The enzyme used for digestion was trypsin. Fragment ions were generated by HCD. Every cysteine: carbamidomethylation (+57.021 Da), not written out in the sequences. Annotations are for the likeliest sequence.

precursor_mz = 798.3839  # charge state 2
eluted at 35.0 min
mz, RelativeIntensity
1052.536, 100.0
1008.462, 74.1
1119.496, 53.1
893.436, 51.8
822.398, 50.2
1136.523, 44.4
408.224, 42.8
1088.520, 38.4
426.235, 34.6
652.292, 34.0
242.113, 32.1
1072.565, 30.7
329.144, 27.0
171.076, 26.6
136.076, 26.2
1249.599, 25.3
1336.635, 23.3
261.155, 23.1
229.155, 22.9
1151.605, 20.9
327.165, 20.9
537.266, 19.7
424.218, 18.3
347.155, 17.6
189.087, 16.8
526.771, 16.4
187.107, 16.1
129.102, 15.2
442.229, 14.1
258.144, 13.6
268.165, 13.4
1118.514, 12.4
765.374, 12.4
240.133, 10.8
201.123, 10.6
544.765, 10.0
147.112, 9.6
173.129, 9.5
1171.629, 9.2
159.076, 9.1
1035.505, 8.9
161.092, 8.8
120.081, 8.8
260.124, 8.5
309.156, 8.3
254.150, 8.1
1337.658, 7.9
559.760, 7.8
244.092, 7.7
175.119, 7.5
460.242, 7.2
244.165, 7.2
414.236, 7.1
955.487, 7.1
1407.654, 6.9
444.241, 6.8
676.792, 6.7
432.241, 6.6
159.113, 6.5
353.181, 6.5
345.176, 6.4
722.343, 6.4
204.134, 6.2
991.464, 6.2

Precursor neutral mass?
1594.753 Da, obtained as 2 × (m/z − 1.00728).

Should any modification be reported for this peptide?
No, nothing to report.

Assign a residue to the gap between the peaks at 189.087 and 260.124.
Subtraction gives 71.037, which matches the residue mass of alanine (A) (71.037).

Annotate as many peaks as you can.
147.112 is y1, 204.134 is y2, 261.155 is y3, 408.224 is y4, 537.266 is y5, 652.292 is y6, 765.374 is y7, 822.398 is y8, 893.436 is y9, 1008.462 is y10, 1136.523 is y11, 1249.599 is y12, 1336.635 is y13, 189.087 is b2, 260.124 is b3, 347.155 is b4, 460.242 is b5, 129.102 is y1-H2O, 187.107 is y2-NH3, 1118.514 is y11-H2O, 1119.496 is y11-NH3, 559.760 is y11-H2O++, 171.076 is b2-H2O, 242.113 is b3-H2O, 329.144 is b4-H2O, 442.229 is b5-H2O, 161.092 is a2, 432.241 is a5, 159.076 is internal SA, 173.129 is internal SL-CO, 201.123 is internal SL, 244.092 is internal QD, 120.081 is imm(F)

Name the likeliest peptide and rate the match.
TSASLQDAGIDEFGGK - very high, 99%

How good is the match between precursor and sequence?
Compared with the calculated m/z (798.3810), the error amounts to +3.6 ppm.